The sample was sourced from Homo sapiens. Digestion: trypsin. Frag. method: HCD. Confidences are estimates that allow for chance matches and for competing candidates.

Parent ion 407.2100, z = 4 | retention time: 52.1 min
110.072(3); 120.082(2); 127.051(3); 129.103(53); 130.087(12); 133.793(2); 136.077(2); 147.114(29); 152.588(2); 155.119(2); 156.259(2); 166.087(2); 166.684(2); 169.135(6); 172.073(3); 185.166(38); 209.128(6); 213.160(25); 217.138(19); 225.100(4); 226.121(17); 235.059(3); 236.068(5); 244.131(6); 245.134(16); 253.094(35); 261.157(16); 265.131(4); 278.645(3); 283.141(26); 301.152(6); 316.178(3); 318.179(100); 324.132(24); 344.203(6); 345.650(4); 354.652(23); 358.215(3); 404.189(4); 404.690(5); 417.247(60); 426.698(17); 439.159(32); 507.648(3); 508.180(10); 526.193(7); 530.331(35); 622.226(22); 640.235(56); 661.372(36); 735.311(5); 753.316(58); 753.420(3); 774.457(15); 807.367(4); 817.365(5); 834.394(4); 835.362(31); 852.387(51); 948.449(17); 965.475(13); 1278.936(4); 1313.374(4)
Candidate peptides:
1. DHADSNIVIMLVGNK | 90%
Mods: none
Precursor mass error: -8.2 ppm
Share of listed intensity explained: 86%
Backbone bonds with an ion: 13 of 14
Precursor neutral mass: 1624.811 Da
Residues whose order the peaks leave open: D1-H2
Assignments: y1 at 147.114, y2 at 261.157, y3 at 318.179, y4 at 417.247, y4++ at 209.128, y5 at 530.331, y6 at 661.372, y7 at 774.457, b2 at 253.094, b2++ at 127.051, b3 at 324.132, b4 at 439.159, b5 at 526.193, b6 at 640.235, b7 at 753.316, b8 at 852.387, b8++ at 426.698, b9 at 965.475, y1-H2O at 129.103, y1-NH3 at 130.087, y2-NH3 at 244.131, y3-NH3 at 301.152, b5-H2O at 508.180, b6-H2O at 622.226, b7-H2O at 735.311, b8-NH3 at 835.362, b9-NH3 at 948.449, a2 at 225.100, int GN at 172.073, int IV-CO at 185.166, int IV at 213.160, int IM-CO at 217.138, int IM at 245.134, int VIM at 344.203, int IML at 358.215, immonium H at 110.072